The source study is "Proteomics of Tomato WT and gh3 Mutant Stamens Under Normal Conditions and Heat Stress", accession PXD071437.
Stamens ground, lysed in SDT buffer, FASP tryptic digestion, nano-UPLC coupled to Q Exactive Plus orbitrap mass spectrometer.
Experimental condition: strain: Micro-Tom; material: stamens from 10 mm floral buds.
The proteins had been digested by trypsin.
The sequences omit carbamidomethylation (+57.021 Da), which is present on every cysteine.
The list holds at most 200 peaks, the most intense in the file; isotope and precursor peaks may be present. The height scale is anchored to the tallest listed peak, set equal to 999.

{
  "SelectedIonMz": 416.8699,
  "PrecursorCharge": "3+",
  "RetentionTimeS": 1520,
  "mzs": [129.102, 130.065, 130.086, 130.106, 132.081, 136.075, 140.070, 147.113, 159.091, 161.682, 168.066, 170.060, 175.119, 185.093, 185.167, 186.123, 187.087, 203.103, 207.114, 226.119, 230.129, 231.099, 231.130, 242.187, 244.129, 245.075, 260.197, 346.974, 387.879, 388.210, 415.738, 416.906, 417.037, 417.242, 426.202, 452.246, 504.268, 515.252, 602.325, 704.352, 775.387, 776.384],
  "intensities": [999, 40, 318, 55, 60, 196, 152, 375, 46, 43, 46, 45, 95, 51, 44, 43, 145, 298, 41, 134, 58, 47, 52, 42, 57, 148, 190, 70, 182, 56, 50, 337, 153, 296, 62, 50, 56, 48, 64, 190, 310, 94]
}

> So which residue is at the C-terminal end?
It is lysine (K).

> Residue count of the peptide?
11 residues long.

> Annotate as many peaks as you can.
147.113	y(1) +K
260.197	y(2) +L
504.268	y(4) +DE
704.352	y(6) +AE
775.387	y(7) +A
452.246	y(8)^2 +K
231.099	b(2) +TE
129.102	y(1)-H2O
130.086	y(1)-NH3
242.187	y(2)-H2O
244.129	y(4)-NH3^2
203.103	a(2)
130.106	y(1)-H2O M+1
776.384	y(7) M+1

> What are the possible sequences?
TEDKAAEDELK (very strong, 99%)

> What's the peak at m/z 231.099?
Ion: b(2). m/z: 231.099. Corresponds to the first 2 residues (TE), charge 1+.

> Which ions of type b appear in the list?
b2.

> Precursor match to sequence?
The theoretical m/z is 416.8700, which gives an error of -0.2 ppm.